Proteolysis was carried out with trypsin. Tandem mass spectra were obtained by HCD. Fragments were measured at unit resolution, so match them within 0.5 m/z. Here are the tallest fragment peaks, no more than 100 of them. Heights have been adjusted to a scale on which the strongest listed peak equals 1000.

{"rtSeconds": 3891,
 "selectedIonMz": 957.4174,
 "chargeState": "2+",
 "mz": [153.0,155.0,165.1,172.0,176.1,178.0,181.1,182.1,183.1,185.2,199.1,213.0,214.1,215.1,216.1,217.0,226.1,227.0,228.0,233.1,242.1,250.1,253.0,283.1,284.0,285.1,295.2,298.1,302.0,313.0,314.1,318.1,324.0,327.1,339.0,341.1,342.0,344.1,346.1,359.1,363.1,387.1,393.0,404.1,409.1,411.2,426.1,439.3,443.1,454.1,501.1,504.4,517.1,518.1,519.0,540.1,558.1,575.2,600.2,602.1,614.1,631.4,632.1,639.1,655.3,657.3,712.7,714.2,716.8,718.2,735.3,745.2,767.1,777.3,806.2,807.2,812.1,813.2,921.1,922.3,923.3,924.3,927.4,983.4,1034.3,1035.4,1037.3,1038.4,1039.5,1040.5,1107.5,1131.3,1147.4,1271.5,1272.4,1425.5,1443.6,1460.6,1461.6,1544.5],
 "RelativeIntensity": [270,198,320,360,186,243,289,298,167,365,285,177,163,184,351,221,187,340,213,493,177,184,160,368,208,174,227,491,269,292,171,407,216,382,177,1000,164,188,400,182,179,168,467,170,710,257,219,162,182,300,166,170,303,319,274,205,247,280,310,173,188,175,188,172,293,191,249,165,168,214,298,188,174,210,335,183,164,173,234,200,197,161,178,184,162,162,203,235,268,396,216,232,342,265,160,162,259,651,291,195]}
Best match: (+43.01)-HC(+57.02)LPSELLDAC(+57.02)TFHGN, high, 90%
Molecular formula: C80H120N24O27S2; Calculated mass: 1912.8196 Da; Precursor error: +0.3 ppm; Bond coverage: 9 of 15; Measured neutral mass: 1912.820 Da; Order not shown by the fragments: P4-E6, L8-D9, T12-F13, H14-N16
Fragment annotation:
| m/z | ion |
|---|---|
| 153.0 | a1 |
| 172.0 | y2-H2O |
| 181.1 | b1 |
| 313.0 | a2 |
| 327.1 | y3 |
| 341.1 | b2 |
| 426.1 | a3 |
| 454.1 | b3 |
| 518.1 | y9^2 |
| 575.2 | y5 |
| 718.2 | y6-NH3 |
| 735.3 | y6 |
| 806.2 | y7 |
| 807.2 | y7 M+1 |
| 1034.3 | y9 |
| 1147.4 | y10 |
| 1443.6 | y13-NH3 |
| 1460.6 | y13 |
| 1461.6 | y13 M+1 |